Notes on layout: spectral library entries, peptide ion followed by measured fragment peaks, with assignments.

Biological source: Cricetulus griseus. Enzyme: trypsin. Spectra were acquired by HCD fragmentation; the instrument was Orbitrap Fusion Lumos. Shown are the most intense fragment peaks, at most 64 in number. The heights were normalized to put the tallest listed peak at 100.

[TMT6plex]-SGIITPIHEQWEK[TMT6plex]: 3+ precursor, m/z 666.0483
```text
(701.440, 100) <b5>
(230.170, 79) <intact tag>
(487.308, 72) <b3>
(911.577, 68) <b7>
(600.392, 62) <b4>
(376.276, 58) <y1>
(691.398, 51) <y3>
(505.319, 44) <y2>
(948.499, 43) <y5>
(819.456, 39) <y4>
(683.429, 38) <b5-H2O>
(248.181, 36)
(459.313, 26) <a3>
(883.582, 25) <a7>
(267.109, 23) <internal HE>
(802.431, 23) <y4-NH3>
(657.413, 17)
(1085.558, 15) <y6>
(342.219, 15)
(374.224, 14) <b2>
(524.822, 14) <b8²⁺>
(543.283, 13) <y6²⁺>
(178.262, 11)
(930.490, 11) <y5-H2O>
(589.343, 11) <b9²⁺>
(175.119, 10)
(239.114, 10) <internal HE-CO>
(351.224, 10)
(801.447, 10) <y4-H2O>
(249.098, 9) <internal HE-H2O>
(595.836, 9)
(377.158, 9) <internal HEQ-H2O>
(798.492, 9) <b6>
(183.149, 9)
(572.397, 8) <a4>
(471.313, 8)
(780.482, 7) <b6-H2O>
(673.445, 7) <a5>
(890.528, 7)
(395.168, 7) <internal HEQ>
(317.202, 7) <b1>
(343.255, 6)
(736.493, 6)
(136.076, 6)
(516.794, 6)
(657.451, 6)
(147.273, 6)
(754.466, 6)
(652.384, 6)
(258.109, 5) <internal EQ>
(653.374, 5) <b10²⁺>
(147.264, 5)
(329.239, 5)
(1295.695, 5) <y8>
(570.382, 5)
(609.834, 5)
(889.527, 5)
(173.150, 5)
(597.856, 5)
(621.885, 5)
(188.160, 5)
(120.081, 4)
(159.092, 4) <immonium W>
(913.462, 4)
```
ID confidence: very strong